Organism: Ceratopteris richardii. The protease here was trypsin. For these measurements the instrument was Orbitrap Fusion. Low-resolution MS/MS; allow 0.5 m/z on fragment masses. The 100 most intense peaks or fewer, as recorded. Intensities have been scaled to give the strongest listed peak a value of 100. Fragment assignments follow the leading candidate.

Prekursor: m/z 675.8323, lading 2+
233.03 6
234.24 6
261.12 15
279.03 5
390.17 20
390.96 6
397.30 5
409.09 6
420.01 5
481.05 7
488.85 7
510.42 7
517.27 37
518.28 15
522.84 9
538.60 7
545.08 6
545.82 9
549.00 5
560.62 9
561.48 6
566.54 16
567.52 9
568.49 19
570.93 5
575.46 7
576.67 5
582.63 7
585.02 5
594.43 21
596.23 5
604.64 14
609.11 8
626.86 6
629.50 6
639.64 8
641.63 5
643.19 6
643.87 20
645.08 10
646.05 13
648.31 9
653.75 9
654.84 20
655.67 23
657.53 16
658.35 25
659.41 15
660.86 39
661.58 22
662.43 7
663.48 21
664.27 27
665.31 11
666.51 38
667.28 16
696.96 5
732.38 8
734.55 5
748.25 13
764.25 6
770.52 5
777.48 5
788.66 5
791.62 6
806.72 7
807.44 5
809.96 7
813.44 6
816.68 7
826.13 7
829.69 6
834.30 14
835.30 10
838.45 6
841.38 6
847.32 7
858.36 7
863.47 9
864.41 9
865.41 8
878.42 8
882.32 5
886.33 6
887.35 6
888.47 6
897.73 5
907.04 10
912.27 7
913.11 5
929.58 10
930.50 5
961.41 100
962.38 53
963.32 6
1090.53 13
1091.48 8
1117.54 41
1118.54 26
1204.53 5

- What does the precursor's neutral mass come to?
  Using (m/z − 1.00728) × 2, the mass is 1349.650 Da.

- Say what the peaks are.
  y(5) (517.27), y(6) +F (664.27), y(7) +L (777.48), y(8) +S (864.41), y(9) +P (961.41), y(10) +E (1090.53), y(10)^2 (545.82), y(11)^2 +P (594.43), b(2) +YP (261.12), b(3) +E (390.17), b(7) (834.30), b(10) +PAD (1117.54), b(11) +S (1204.53), a(2) (233.03), prec-18^2 (666.51), y(5) M+1 (518.28), y(6) M+1 (665.31), y(9) M+1 (962.38), y(10) M+1 (1091.48), b(10) M+1 (1118.54)

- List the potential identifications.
  YPEPSLFPADSK, secure

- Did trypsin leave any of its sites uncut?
  None were missed.

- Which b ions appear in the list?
  b2, b3, b7, b10 and b11.

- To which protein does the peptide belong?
  glutathione transferase (KP509_05G069400, A0A8T2URL7), residues 84 to 95.

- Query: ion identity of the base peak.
  m/z 961.41 is labelled y(9), which refers to the last 9 residues (PSLFPADSK), charge 1+.